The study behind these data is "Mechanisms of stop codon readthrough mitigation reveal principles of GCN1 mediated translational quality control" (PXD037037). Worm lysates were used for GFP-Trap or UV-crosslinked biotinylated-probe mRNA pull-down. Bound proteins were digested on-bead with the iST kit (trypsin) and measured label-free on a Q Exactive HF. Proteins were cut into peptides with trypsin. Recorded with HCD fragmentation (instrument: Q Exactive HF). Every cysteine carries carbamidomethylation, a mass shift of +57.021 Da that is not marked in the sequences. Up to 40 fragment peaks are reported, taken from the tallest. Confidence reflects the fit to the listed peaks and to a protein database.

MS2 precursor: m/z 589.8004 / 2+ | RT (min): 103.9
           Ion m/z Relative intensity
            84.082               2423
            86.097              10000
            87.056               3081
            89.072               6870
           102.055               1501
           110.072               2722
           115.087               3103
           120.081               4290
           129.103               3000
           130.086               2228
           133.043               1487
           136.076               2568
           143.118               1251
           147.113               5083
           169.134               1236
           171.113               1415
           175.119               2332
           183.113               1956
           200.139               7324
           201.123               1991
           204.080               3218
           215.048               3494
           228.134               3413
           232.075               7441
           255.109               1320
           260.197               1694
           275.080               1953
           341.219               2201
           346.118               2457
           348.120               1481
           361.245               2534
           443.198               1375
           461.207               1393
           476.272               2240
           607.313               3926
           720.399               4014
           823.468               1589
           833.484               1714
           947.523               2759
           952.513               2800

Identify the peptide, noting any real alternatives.
ACNLLMDTIK (secure, 99%)

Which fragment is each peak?
86.097 = immonium L/I | 232.075 = b2 | 200.139 = int NL-CO | 147.113 = y1 | 720.399 = y6 | 607.313 = y5 | 228.134 = int NL | 204.080 = a2 | 87.056 = immonium N | 129.103 = y1-H2O | 947.523 = y8 | 361.245 = y3 | 346.118 = b3 | 84.082 = immonium K-NH3 | 476.272 = y4 | 130.086 = y1-NH3 | 341.219 = int NLL | 275.080 = int CN | 833.484 = y7 | 260.197 = y2 | 133.043 = immonium C(cam) | 348.120 = int MDT | 461.207 = int LMDT

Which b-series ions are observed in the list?
b2 and b3.